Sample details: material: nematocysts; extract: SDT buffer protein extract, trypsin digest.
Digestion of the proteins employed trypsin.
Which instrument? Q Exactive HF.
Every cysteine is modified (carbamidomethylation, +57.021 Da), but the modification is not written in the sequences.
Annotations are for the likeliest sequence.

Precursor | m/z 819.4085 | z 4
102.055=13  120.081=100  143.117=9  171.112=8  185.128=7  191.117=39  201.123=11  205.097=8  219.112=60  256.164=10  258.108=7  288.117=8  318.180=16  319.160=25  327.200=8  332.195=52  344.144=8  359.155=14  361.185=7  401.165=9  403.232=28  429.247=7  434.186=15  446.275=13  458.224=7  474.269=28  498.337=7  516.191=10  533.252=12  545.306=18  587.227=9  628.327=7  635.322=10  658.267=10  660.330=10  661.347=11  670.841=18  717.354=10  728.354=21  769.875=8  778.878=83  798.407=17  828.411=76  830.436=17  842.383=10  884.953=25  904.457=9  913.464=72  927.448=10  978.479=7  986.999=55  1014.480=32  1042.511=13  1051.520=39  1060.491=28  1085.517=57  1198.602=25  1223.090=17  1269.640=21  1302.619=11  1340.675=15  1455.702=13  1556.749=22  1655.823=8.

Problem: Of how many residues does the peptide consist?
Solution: Length: 32 residues.

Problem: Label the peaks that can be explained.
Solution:
y3 +GDK	319.160
y4 +D	434.186
y5 +V	533.252
y6 +K	661.347
y7 +H	798.407
y8 +E	927.448
y9 +S	1014.480
y10 +A	1085.517
y11 +I	1198.602
y12 +A	1269.640
y12 2+	635.322
y13 +A	1340.675
y13 2+	670.841
y14 +D	1455.702
y14 2+	728.354
y15 +T	1556.749
y15 2+	778.878
y16 +V	1655.823
y16 2+	828.411
y17 2+ +L	884.953
y18 2+ +G	913.464
y19 2+ +F	986.999
y20 2+ +E	1051.520
y23 2+ +DDI	1223.090
b2 +AF	219.112
b3 +L	332.195
b4 +A	403.232
b5 +A	474.269
b6 +A	545.306
b7 +D	660.330
b8 +G	717.354
b9 +I	830.436
b11 +DD	1060.491
b13 +IE	1302.619
y15-H2O 2+	769.875
y18-H2O 2+	904.457
y19-NH3 2+	978.479
y20-H2O 2+	1042.511
a2	191.117
a5	446.275
internal-GI-CO	143.117
internal-GI	171.112
internal-LA	185.128
internal-VT	201.123
internal-FG	205.097
internal-LAA	256.164
internal-AAD	258.108
internal-TDA	288.117
internal-FGL	318.180
internal-LAAA	327.200
internal-IDD	344.144
internal-TDAA	359.155
internal-DGID	401.165
imm(E)	102.055
imm(F)	120.081

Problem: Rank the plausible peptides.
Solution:
1. AFLAAADGIDDIEFGLVTDAAIASEHKVDGDK (0.99)

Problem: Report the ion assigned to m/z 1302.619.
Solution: m/z 1302.619, ion b13, the first 13 residues (AFLAAADGIDDIE), charge 1+.

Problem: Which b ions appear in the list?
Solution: b2, b3, b4, b5, b6, b7, b8, b9, b11 and b13.

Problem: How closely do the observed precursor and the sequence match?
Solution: By calculation the m/z is 819.4083, which means an error of +0.2 ppm.